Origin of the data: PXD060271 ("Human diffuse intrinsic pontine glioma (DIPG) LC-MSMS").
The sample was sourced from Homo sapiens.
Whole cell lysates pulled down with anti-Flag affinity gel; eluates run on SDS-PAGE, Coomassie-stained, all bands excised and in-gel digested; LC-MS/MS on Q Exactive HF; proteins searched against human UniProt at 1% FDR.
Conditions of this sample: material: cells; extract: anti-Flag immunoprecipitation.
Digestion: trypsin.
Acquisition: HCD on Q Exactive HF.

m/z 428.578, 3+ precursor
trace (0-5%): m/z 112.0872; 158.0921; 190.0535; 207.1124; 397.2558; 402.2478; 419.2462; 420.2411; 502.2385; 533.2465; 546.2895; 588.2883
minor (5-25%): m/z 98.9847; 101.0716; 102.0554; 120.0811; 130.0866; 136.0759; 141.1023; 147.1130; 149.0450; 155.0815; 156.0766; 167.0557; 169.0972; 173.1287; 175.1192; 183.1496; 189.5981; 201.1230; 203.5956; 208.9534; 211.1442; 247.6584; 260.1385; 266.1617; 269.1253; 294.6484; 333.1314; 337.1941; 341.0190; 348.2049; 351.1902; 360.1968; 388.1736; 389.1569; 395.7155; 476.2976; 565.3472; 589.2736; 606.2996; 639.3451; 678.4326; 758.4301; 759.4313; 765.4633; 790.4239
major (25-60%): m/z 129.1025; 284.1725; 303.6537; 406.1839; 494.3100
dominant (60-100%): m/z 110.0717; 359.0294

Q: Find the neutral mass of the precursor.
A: 1282.712 Da, calculated as (m/z − 1.00728) × 3.

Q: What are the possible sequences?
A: ARYQSALLPHK - fairly confident

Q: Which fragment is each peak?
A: y1 = 147.1130 | y2 = 284.1725 | y4 = 494.3100 | y4(2+) = 247.6584 | y6 = 678.4326 | y7 = 765.4633 | b4(2+) = 260.1385 | b5 = 606.2996 | b5(2+) = 303.6537 | b7 = 790.4239 | b7(2+) = 395.7155 | y1-H2O = 129.1025 | y1-NH3 = 130.0866 | y2-H2O = 266.1617 | y4-H2O = 476.2976 | b4-NH3 = 502.2385 | b5-H2O = 588.2883 | b5-NH3 = 589.2736 | b5-H2O(2+) = 294.6484 | LPH internal = 348.2049 | imm Q = 101.0716 | imm H = 110.0717 | imm R-NH3 = 112.0872 | imm Y = 136.0759

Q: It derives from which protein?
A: Transmembrane protein 126A (TMEM126A, Q9H061), residues 131 to 141.